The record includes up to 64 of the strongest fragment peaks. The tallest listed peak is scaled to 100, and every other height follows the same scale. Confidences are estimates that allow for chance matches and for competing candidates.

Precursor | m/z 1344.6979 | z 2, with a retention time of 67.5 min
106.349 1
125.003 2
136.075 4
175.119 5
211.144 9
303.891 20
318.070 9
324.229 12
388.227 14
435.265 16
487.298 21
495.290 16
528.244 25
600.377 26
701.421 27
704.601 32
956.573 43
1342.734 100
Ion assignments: 175.119 (y1), 388.227 (y3), 487.298 (y4), 600.377 (y5), 701.421 (y6), 956.573 (y9), 1342.734 (y12), 528.244 (b5-NH3), 211.144 (internal PL), 324.229 (internal PLL), 136.075 (Imm-Y)
Assignment: GNYPLLIM[+15.9949]AEDIEQEALATLVVNR
Confidence: 90%
Theoretical neutral mass: 2687.3840 Da
Bonds covered: 7 of 23
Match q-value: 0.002
Protein: Uncharacterized protein (PPAR00522_LOCUS17685, A0A7S0VJG3)
Measured neutral mass: 2687.381 Da

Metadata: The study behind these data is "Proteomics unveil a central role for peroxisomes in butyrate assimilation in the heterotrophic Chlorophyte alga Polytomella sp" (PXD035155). The sample comes from Polytomella sp. SAG 198.80. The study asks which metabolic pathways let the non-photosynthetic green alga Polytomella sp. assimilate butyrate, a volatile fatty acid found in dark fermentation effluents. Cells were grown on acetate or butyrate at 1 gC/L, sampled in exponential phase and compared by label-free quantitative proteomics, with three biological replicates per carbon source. Sample conditions: strain: SAG 198.80; material: cells; medium: HAP medium with acetate (1 gC/L); time: exponential growth phase. Digestion of the proteins employed trypsin. The instrument was Q Exactive HF.